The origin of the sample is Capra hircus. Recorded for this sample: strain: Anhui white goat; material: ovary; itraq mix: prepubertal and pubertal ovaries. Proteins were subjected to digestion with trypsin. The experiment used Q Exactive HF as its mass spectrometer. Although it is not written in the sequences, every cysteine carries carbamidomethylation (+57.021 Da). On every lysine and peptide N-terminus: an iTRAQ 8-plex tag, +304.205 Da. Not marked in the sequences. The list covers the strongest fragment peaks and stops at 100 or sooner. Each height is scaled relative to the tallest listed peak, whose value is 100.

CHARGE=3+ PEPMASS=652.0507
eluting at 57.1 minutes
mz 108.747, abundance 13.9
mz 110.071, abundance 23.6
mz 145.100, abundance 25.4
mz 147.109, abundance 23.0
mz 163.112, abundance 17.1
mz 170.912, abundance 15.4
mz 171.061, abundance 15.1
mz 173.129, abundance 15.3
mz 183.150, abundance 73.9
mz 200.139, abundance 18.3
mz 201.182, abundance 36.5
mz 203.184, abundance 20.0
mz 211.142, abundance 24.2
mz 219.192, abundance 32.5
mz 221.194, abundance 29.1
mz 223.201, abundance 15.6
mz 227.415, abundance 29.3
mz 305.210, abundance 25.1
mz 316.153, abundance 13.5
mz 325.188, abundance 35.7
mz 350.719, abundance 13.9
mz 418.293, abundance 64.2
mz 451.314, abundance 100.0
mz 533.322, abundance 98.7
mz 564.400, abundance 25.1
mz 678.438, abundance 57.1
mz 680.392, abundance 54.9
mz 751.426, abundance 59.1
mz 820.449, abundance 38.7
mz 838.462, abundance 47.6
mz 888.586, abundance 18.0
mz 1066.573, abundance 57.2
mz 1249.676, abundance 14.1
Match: IDFASLDPLNIK
Est. probability: 0.99
Could also be: none
Modifications: only the fixed ones | Cleavages seen: 9 of 11 | Measured neutral mass: 1953.130 Da | Residues whose order the peaks leave open: L6-D7, P8-L9
Ion assignments:
* 451.314 = y1
* 533.322 = b2
* 183.150 = internal PL-CO
* 418.293 = b1
* 751.426 = b4
* 1066.573 = b7
* 678.438 = y3
* 680.392 = b3
* 838.462 = b5
* 820.449 = b5-H2O
* 325.188 = internal PLN
* 305.210 = whole tag
* 564.400 = y2
* 211.142 = internal PL
* 888.586 = y5